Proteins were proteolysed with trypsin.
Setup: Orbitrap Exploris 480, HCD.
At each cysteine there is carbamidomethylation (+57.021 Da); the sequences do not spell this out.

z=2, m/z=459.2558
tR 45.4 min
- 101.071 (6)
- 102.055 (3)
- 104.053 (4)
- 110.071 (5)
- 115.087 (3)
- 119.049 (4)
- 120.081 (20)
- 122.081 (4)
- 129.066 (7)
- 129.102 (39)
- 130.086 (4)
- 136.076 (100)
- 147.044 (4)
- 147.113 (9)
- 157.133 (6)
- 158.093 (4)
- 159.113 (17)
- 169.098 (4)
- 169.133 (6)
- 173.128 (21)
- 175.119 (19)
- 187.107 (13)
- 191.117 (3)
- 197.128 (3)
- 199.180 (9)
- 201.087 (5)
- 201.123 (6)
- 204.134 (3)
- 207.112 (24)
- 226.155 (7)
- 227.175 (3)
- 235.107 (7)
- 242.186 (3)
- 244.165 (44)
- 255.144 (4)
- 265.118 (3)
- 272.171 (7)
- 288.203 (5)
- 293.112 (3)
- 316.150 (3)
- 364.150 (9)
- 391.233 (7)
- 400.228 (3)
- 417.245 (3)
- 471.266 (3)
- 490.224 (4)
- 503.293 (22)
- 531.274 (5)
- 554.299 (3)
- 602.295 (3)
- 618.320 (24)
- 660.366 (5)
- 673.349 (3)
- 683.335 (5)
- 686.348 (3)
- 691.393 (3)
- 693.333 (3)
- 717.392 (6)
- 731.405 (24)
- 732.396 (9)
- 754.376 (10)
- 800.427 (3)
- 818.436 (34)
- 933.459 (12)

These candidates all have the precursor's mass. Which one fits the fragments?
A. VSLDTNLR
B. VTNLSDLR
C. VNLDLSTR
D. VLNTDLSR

A. In terms of matched b and y ions, the counts are 7 for A, 5 for B, 2 for C and 2 for D.

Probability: 99%
Annotation: y7 818.436; y5 618.320; y6 731.405; y4 503.293; y1 175.119; a2 159.113; b2 187.107; y2 288.203; y1-17 158.093; b2-18 169.098; y7-18 800.427; int. SLD 316.150
Apparently also in the isolation window: YAEYFPK, 2+, precursor 459.22. Ions: y1 147.113; b2 235.107; y2 244.165; b3 364.150; y3 391.233; y4 554.299; y5 683.335; y6 754.376